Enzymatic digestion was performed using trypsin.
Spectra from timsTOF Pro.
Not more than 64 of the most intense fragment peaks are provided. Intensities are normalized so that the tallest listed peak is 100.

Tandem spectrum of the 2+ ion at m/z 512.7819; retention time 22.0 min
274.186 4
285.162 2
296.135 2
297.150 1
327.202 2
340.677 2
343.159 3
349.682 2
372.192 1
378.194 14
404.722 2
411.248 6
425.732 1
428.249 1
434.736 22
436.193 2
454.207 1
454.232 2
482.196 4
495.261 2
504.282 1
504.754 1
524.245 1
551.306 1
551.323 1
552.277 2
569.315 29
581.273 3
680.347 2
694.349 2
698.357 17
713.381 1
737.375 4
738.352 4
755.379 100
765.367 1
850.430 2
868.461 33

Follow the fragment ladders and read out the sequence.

With a charge of 2+, the precursor at m/z 512.7819 amounts to 1023.549 Da as a neutral molecule.

Take water plus a proton (19.018) as the start and read the y series from the C-terminus:
y2 274.186: +255.168 = a gap consistent with R + V
y3 411.248: +137.062 = H
y5 569.315: +158.067 = a gap consistent with A + S, or G + T
y6 698.357: +129.042 = E
y7 755.379: +57.022 = G
y8 868.461: +113.082 = L/I
Taking the last y ion from MH+ leaves 156.10 = a gap consistent with R, or G + V

b-ion series, N-terminus onward, starting at 1.007 (a proton):
b(n) 327.202: +326.195 = a gap that this step does not resolve
b(n) 850.430: +523.228 = a gap that this step does not resolve
From the final b ion to the whole peptide (MH+ minus water): 156.12 = R

From b 850.430, y 274.186 and the neutral mass: 99.05 = V

So far the sequence reads {156.10}LGE{158.067}HVR, with masses in place of the unread parts. Read L as L or I.

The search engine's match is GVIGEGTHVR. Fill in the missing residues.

The gap of 156.10 is GV, calculated 156.090.
The gap of 158.067 is GT, calculated 158.069.
Total: 1023.546 Da calculated, 1023.549 Da from the precursor.

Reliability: 99%
Fragment annotation:
274.186 y2
411.248 y3
569.315 y5
285.162 y5(2+)
698.357 y6
349.682 y6(2+)
755.379 y7
378.194 y7(2+)
868.461 y8
434.736 y8(2+)
327.202 b4
850.430 b9
425.732 b9(2+)
551.306 y5-H2O
680.347 y6-H2O
340.677 y6-H2O(2+)
737.375 y7-H2O
738.352 y7-NH3
495.261 b6-H2O
296.135 int GTH